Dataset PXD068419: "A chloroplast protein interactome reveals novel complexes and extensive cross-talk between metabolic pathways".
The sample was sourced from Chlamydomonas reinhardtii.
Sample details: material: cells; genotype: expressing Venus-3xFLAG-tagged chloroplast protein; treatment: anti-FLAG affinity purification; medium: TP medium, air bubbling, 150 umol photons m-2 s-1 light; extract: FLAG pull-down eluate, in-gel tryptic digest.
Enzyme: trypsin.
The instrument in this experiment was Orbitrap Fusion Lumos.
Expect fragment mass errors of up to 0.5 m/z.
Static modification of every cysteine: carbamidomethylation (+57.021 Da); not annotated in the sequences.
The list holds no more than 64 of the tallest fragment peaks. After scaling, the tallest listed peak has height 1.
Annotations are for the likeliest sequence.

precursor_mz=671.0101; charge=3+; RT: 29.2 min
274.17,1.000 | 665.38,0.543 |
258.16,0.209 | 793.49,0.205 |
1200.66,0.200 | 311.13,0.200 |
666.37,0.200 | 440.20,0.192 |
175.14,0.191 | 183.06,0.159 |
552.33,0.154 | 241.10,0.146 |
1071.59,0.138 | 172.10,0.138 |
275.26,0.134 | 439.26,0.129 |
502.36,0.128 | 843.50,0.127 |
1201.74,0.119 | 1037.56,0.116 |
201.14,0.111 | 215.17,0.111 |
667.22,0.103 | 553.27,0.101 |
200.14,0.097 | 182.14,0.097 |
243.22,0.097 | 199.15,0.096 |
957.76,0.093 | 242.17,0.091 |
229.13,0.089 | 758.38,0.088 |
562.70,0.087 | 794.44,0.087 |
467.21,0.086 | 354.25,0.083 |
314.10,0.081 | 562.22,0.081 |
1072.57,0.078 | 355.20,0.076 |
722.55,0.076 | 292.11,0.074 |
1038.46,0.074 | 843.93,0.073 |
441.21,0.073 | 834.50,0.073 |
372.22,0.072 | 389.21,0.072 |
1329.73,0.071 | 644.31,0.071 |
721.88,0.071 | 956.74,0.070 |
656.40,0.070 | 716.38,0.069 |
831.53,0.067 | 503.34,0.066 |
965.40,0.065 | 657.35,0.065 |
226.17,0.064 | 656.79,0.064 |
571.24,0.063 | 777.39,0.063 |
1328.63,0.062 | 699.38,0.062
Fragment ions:
  172.10 a2
  175.14 y1
  182.14 b2-H2O
  183.06 b2-NH3
  200.14 b2
  229.13 b4^2
  274.17 y2
  311.13 b3-NH3
  372.22 y3-NH3
  389.21 y3
  439.26 b4-H2O
  440.20 b4-NH3
  441.21 b4-NH3 M+1
  502.36 y4
  552.33 b5-H2O
  562.22 y13^3
  665.38 y5
  793.49 y6
  1037.56 b9-H2O
  1071.59 y8
  1072.57 y8 M+1
  1200.66 y9
  1201.74 y9 M+1
  1329.73 b11-NH3
Interpretation: QAQELLQEDYKYLDVR (prob. 99%)
Calculated mass: 2010.0058 Da | Explained intensity: 55% | Bond coverage: 11 of 15 | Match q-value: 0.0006 | Source protein: Uncharacterized protein (CHLRE_10g444500v5, A8IHY1) | Species: Chlamydomonas reinhardtii | Residues whose order the peaks leave open: Q1-A2, L5-Q7, D9-Y10